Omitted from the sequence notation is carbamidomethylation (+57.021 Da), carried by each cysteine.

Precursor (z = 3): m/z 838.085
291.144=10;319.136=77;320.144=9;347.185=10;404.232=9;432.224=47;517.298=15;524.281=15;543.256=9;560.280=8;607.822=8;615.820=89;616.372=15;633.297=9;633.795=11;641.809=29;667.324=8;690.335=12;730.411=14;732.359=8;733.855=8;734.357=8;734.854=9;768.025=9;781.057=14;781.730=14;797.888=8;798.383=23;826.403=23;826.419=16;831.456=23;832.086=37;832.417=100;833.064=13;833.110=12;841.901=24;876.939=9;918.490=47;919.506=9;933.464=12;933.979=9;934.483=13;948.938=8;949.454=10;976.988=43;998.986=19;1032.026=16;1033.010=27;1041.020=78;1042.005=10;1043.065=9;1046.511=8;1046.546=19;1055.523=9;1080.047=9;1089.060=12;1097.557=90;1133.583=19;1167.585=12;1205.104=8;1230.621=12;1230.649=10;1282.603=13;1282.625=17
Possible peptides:
* NGFIQSLKDDPSQSANLLAEAKK with a calcium ion in place of two protons (+37.947 Da); the site is not settled: 0.40
Precursor neutral mass: 2511.233 Da
Peak identities:
ion	m/z
a(3)	291.14
b(3)	319.14
a(4)	404.23
b(4)	432.22
b(5)-NH3	543.26
b(5)	560.28
y(21)+++	781.06
prec-H2O+++	832.09
prec-NH3+++	832.42
y(16)++	876.94
y(17)++	933.46
y(18)++	976.99
y(19)-H2O++	1032.03
y(19)++	1041.02
y(20)-NH3++	1089.06
y(20)++	1097.56

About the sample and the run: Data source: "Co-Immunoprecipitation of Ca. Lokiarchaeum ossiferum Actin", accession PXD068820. This one is from Candidatus Lokiarchaeum ossiferum. Sample conditions: material: formaldehyde-crosslinked cell lysate; treatment: anti-Lokiactin antibody pull-down; extract: immunoprecipitation, on-bead digest. Protease: trypsin. Measured on timsTOF HT.